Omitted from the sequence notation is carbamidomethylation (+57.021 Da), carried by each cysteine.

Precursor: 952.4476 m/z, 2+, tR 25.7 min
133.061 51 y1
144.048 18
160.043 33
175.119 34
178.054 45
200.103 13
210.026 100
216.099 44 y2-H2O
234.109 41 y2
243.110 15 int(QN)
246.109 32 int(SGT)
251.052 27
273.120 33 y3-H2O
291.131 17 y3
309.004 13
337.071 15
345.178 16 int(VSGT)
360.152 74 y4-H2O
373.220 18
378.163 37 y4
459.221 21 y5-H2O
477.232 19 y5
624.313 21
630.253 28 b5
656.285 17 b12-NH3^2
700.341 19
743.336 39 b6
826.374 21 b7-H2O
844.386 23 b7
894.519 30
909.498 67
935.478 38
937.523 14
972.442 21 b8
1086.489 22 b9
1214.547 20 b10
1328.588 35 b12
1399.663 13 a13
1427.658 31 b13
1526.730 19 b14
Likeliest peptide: FTHEDLTQNQGGVVSGTN
Estimated confidence: 99%
Modified residues: none
Formula: C79H122N24O31
Theoretical neutral mass: 1902.8708 Da
Share of listed intensity explained: 58%
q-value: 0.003
Protein: Serine protease (NITINOP_1488, A0A0S4KRT8)
Protein's organism: Candidatus Nitrospira
Peptide ends: one end was not made by the enzyme
Stretches of unproven order: F1-D5

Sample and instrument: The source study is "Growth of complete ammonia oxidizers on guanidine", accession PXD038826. Sample from Candidatus Nitrospira inopinata. The peptides result from digestion with trypsin. These are HCD spectra acquired on Q Exactive HF.